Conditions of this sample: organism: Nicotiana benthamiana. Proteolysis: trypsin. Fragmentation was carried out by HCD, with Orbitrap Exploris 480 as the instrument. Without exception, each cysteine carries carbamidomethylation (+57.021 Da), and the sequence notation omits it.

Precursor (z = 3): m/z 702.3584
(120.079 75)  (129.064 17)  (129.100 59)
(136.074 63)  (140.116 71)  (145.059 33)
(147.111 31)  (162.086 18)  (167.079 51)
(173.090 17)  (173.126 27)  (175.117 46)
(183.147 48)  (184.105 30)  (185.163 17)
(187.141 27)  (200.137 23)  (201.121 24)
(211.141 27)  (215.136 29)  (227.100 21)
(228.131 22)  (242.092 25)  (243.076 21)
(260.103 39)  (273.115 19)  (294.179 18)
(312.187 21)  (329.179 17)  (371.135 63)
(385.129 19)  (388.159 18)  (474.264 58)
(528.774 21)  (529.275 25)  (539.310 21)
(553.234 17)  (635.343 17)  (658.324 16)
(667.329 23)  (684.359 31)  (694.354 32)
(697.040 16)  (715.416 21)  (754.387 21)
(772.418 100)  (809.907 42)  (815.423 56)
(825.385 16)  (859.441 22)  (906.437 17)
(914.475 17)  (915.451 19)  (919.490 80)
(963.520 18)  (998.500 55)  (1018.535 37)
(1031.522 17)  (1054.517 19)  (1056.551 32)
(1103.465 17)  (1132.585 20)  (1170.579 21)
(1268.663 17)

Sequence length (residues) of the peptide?
Number of residues: 18.

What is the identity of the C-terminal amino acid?
R, that is, arginine.

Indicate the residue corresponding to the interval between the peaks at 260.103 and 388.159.
The separation is 128.056, consistent with glutamine (Q) at residue mass 128.059.

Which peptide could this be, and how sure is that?
QMQVTIAYNHFGEGLIQR
Probability: 99%

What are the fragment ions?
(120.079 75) [immonium F]  (129.064 17) [unknown]  (129.100 59) [unknown]
(136.074 63) [immonium Y]  (140.116 71) [unknown]  (145.059 33) [unknown]
(147.111 31) [unknown]  (162.086 18) [unknown]  (167.079 51) [unknown]
(173.090 17) [unknown]  (173.126 27) [int VT-CO]  (175.117 46) [y1]
(183.147 48) [unknown]  (184.105 30) [unknown]  (185.163 17) [unknown]
(187.141 27) [int TI-CO]  (200.137 23) [int QV-CO]  (201.121 24) [int VT]
(211.141 27) [unknown]  (215.136 29) [int TI]  (227.100 21) [unknown]
(228.131 22) [int QV]  (242.092 25) [b2-H2O]  (243.076 21) [b2-NH3]
(260.103 39) [b2]  (273.115 19) [unknown]  (294.179 18) [unknown]
(312.187 21) [unknown]  (329.179 17) [int QVT]  (371.135 63) [b3-NH3]
(385.129 19) [unknown]  (388.159 18) [b3]  (474.264 58) [unknown]
(528.774 21) [y9²⁺]  (529.275 25) [y9²⁺ 13C]  (539.310 21) [unknown]
(553.234 17) [unknown]  (635.343 17) [unknown]  (658.324 16) [y11-H2O²⁺]
(667.329 23) [y11²⁺]  (684.359 31) [unknown]  (694.354 32) [unknown]
(697.040 16) [unknown]  (715.416 21) [unknown]  (754.387 21) [b7-H2O]
(772.418 100) [y7]  (809.907 42) [y14²⁺]  (815.423 56) [unknown]
(825.385 16) [unknown]  (859.441 22) [y15²⁺]  (906.437 17) [unknown]
(914.475 17) [y16-H2O²⁺]  (915.451 19) [unknown]  (919.490 80) [y8]
(963.520 18) [unknown]  (998.500 55) [unknown]  (1018.535 37) [unknown]
(1031.522 17) [unknown]  (1054.517 19) [unknown]  (1056.551 32) [y9]
(1103.465 17) [unknown]  (1132.585 20) [unknown]  (1170.579 21) [y10]
(1268.663 17) [unknown]

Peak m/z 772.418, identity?
m/z 772.418 is due to y7, that is, the last 7 residues (GEGLIQR), charge 1+.

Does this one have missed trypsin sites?
No missed cleavages.

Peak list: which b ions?
b2 and b3.

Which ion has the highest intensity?
The peak at m/z 772.418 comes from y7, that is, the last 7 residues (GEGLIQR), charge 1+.